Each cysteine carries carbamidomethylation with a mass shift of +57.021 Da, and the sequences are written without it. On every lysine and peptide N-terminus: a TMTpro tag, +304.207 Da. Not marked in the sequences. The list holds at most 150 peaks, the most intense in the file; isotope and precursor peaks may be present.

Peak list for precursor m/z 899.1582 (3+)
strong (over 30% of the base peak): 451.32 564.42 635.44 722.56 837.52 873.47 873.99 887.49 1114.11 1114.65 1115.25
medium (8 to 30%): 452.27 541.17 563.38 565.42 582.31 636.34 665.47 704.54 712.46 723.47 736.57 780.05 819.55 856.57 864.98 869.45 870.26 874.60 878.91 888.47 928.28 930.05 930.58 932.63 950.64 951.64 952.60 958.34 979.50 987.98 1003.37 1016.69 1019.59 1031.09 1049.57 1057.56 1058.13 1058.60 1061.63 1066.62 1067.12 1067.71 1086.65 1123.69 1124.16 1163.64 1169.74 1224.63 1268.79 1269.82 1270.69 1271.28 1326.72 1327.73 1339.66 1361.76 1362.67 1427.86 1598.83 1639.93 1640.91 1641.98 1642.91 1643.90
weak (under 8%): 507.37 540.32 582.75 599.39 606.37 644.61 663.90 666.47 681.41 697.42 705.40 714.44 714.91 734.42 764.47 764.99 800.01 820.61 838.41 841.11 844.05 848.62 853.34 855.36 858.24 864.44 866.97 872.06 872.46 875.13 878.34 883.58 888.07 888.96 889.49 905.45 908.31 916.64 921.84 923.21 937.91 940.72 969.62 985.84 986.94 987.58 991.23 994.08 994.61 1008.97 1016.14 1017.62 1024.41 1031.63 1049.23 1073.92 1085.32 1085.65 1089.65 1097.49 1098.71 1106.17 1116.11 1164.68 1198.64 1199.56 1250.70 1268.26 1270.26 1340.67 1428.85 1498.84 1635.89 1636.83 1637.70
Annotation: y1 451.32, y2 564.42, y3 665.47, y4 722.56, y5 837.52, y6 950.64, y9 1268.79, y16^2 1031.09, b2 507.37, b3 635.44, b7 1016.69, b8 1163.64, b9 1326.72, b9^2 663.90, b10 1427.86, b12 1598.83, b13^2 873.47, b14^2 930.05, b15^2 987.58, b17^2 1066.62, y5-18 819.55, y6-18 932.63, b17-18^2 1057.56, b18-18^2 1114.11, y1 M+1 452.27, y2 M+1 565.42, b3 M+1 636.34, y3 M+1 666.47, y4 M+1 723.47, y5 M+1 838.41, y6 M+1 951.64, b7 M+1 1017.62, b8 M+1 1164.68, y9 M+1 1269.82, b9 M+1 1327.73, b10 M+1 1428.85
Possible sequences:
  TTQPGVQFYTGNFLDGTLK (confidence 0.99)
Intensity explained: 39%
Protein match: Aldose 1-epimerase (GALM, F7GQT3)
Protein positions: 273-291
Termini: one end was not made by the enzyme
Stretches of unproven order: T1-T2, P4-Q7, G11-N12

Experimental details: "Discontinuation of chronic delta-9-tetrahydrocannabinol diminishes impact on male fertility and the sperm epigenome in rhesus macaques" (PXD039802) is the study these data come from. This one is from Macaca mulatta. Sample conditions: run type: fraction series; material: seminal fluid; mixed conditions: pre-THC, moderate THC, heavy THC and post-discontinuation samples plus pooled reference. The protease here was trypsin. Spectrometer: Orbitrap Fusion. Fragment masses are of low resolution, good to about 0.5 m/z.